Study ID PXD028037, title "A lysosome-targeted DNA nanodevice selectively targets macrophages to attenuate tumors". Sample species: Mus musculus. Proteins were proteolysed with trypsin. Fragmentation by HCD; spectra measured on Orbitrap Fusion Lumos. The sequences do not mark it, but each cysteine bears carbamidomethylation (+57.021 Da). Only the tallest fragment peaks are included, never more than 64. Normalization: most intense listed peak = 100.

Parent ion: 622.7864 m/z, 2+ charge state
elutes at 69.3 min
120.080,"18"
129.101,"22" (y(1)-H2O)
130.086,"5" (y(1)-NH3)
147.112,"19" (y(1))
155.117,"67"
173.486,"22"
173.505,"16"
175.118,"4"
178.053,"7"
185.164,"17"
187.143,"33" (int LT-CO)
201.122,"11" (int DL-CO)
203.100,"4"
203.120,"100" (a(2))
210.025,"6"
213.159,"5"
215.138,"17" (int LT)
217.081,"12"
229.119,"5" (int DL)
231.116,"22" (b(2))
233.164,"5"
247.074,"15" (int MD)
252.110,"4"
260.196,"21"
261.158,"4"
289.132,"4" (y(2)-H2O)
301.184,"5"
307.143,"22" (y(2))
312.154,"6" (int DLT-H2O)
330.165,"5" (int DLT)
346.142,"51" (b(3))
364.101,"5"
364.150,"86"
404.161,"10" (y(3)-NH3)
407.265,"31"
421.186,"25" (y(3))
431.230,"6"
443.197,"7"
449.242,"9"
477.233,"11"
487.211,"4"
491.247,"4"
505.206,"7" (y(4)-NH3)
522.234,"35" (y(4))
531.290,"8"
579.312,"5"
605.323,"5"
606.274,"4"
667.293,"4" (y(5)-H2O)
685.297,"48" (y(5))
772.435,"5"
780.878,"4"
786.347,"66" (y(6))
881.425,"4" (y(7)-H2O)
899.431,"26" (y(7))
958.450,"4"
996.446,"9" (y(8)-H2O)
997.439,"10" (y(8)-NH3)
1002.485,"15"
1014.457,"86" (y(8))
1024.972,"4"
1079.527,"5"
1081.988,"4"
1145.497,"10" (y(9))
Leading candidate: VMDLTYTNCK [confident, 99%]
Elemental formula: C52H85N13O18S2; Error: +0.4 ppm; Explained intensity: 60%; Backbone bonds with an ion: 9 of 9; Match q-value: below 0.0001; Protein: Macrophage-expressed gene 1 protein (Mpeg1, A1L314); Protein positions: 62-71; Taxon: Mus musculus; Residues whose order the peaks leave open: none